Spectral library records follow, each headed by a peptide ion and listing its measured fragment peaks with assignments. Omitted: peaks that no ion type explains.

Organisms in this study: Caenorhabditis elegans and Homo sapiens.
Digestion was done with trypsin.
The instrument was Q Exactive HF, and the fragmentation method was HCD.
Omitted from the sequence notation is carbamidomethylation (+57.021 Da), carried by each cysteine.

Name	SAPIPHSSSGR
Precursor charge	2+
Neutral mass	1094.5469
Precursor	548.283
peak_mz,Relative,Ion
86.097,107,immonium L/I
110.072,166,immonium H
112.088,38,immonium R-NH3
131.082,193,a2
141.102,73,AP-CO internal
158.093,33,y1-NH3
159.077,109,b2
169.097,108,AP internal
175.119,164,y1
183.150,565,PI-CO internal
207.125,47,PH-CO internal
211.144,178,PI internal
235.119,195,PH internal
238.119,27,b3-H2O
256.129,437,b3
306.647,35,y6-H2O++
315.652,249,y6++
319.175,30,y3
355.173,173,y7-H2O++
364.178,923,y7++
406.205,48,y4
469.249,55,y9++
493.237,246,y5
630.298,107,y6
709.340,35,y7-H2O
710.318,58,y7-NH3
727.350,1000,y7
840.432,62,y8
937.484,112,y9
Reliability: very high, 99%

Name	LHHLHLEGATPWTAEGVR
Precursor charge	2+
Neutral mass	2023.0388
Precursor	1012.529
peak_mz,Relative,Ion
175.119,352,y1
223.156,206,a2
251.150,759,b2
258.109,46,EGA internal
275.125,65,HH internal
331.210,223,y3
370.199,495,b3-H2O
388.209,882,b3
473.299,110,a4
501.294,276,b4
531.288,90,y5
610.356,143,a5
638.350,187,b5
723.445,75,a6
751.436,154,b6
762.390,247,y14++
878.446,113,y16-H2O++
880.477,110,b7
887.457,455,y16++
915.467,392,y8
955.992,216,y17++
1003.515,86,prec-H2O++
1016.515,149,y9
1087.555,80,y10
1144.571,461,y11
1273.612,588,y12
1386.700,608,y13
1523.759,1000,y14
1636.834,478,y15
1773.883,86,y16
Reliability: very high, 99%

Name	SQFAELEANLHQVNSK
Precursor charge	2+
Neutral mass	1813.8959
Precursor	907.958
peak_mz,Relative,Ion
129.103,471,y1-H2O
130.086,70,y1-NH3
147.113,238,y1
199.071,73,b2-NH3
216.098,1000,b2
234.145,117,y2
314.172,111,AEL internal
345.153,69,b3-H2O
348.190,133,y3
363.166,359,b3
434.207,119,b4
447.256,101,y4
563.247,70,b5
575.313,148,y5
658.331,108,b6-H2O
676.326,65,b6
712.372,204,y6
800.406,77,y14++
939.490,92,y8
1010.531,94,y9
1139.570,132,y10
1252.658,149,y11
1381.696,120,y12
1452.738,102,y13
Reliability: very high, 99%

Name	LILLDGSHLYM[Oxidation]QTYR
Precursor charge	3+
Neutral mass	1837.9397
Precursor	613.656
peak_mz,Relative,Ion
136.076,113,immonium Y
175.119,132,y1
199.181,1000,a2
227.176,375,b2
282.120,56,GSH internal
286.139,31,LDG internal
338.182,41,y2
340.260,30,b3
397.145,53,DGSH internal
532.269,73,y8-CH4SO++
564.269,67,y8++
567.289,52,y4
604.298,59,y10-CH4SO++
636.299,52,y10++
650.327,84,y5-CH4SO
661.811,76,y11-CH4SO++
693.812,79,y11++
714.322,38,y5
718.350,74,y12-CH4SO++
750.353,58,y12++
774.898,91,y13-CH4SO++
806.895,57,y13++
807.399,71,y13++ M+1
813.390,205,y6-CH4SO
877.388,130,y6
926.472,156,y7-CH4SO
990.479,78,y7
1063.538,49,y8-CH4SO
1322.612,56,y11-CH4SO
Reliability: very high, 99%

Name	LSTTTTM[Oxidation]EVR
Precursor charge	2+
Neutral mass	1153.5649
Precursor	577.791
peak_mz,Relative,Ion
84.045,152,immonium E-H2O
86.097,1000,immonium L/I
102.055,129,immonium E
158.093,87,y1-NH3
173.129,508,a2
175.121,259,y1
183.112,123,b2-H2O
201.124,322,b2
274.187,128,y2
284.160,81,b3-H2O
403.229,75,y3
550.267,78,y4
651.315,154,y5
688.359,132,y6-CH4SO
752.368,162,y6
789.415,141,y7-CH4SO
853.409,103,y7
890.464,147,y8-CH4SO
954.454,74,y8
977.492,132,y9-CH4SO
Reliability: very high, 99%

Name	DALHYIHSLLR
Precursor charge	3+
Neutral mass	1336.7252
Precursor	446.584
peak_mz,Relative,Ion
110.072,1000,immonium H
136.076,252,immonium Y
158.093,87,y1-NH3
159.076,354,a2
175.119,561,y1
187.072,165,b2
288.206,105,y2
304.189,70,y5-H2O++
313.191,113,y5++
338.184,80,IHS internal
346.868,99,y8+++
414.212,122,LHY internal
488.320,368,y4
519.796,168,y8++
625.381,180,y5
738.465,168,y6
901.520,139,y7
Reliability: very high, 99%